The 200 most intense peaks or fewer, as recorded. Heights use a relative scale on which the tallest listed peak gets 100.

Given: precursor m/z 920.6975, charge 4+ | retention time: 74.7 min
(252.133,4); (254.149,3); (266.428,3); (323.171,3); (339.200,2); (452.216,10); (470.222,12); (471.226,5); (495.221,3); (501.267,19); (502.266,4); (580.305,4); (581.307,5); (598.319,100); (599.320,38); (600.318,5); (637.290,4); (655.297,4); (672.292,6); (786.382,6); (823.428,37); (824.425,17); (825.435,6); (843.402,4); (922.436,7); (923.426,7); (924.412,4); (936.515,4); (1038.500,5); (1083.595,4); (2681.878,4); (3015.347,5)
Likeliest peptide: TGDAGPVGPP(+15.99)GPP(+15.99)GPPGPPGPPSAGFDFSFLPQPPQEK
Assignment confidence: speculative
Other candidates: TGDAGPVGPP(+15.99)GPPGPP(+15.99)GPPGPPSAGFDFSFLPQPPQEK (speculative); TGDAGPVGPP(+15.99)GPPGPPGPP(+15.99)GPPSAGFDFSFLPQPPQEK (speculative)
These differ only in where the modification sits.
Fragment annotation, assuming the first:
- 252.133: int GPP
- 254.149: int GPV
- 323.171: int PQP
- 339.200: int LPQ
- 452.216: int PPQE
- 501.267: y4
- 502.266: y4 iso1
- 580.305: y5-H2O
- 598.319: y5
- 599.320: y5 iso1
- 600.318: y5 iso2
- 637.290: b8-H2O
- 655.297: b8
- 823.428: y7
- 824.425: y7 iso1
- 825.435: y7 iso2
- 922.436: b11
- 936.515: y8
- 1083.595: y9

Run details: The biological source of the sample is Homo sapiens. Conditions of this sample: material: skin, inner arm (sun-protected); extract: insoluble ECM fraction (CNBr digest). enzyme=trypsin. MS instrument: LTQ Orbitrap Velos | fragmentation: HCD.